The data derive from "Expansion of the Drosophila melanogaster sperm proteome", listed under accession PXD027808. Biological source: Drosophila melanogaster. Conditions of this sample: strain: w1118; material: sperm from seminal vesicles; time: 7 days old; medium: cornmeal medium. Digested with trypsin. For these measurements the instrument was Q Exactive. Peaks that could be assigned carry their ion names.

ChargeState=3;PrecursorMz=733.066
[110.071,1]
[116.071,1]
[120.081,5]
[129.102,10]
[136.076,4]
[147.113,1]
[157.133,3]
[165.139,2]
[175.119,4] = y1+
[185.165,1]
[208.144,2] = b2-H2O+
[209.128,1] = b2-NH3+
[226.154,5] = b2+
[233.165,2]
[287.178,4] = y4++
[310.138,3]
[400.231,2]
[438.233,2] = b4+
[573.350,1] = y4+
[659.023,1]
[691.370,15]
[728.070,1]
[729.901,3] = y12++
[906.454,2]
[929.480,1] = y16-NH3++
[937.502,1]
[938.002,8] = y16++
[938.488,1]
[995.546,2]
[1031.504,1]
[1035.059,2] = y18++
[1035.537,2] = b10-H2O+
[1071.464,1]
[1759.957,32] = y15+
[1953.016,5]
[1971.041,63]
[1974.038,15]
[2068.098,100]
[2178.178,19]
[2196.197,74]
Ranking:
* KPPN[Deamidated]STISQVLTIEDELRR - good, 85%
* other - speculative, 15%
Mods: deamidation on N4
Elemental formula: C94H161N27O33
Calculated monoisotopic mass: 2196.1750 Da
Matched intensity: 16%
Cleavages seen: 7 of 18
Protein match: MIP05510p (CG12973, Q9VP43)
Protein positions: 48-66
Species: Drosophila melanogaster
Observed mass: 2196.176 Da
Residues the ladder does not order: S5-I7, S8-D15, E16-R18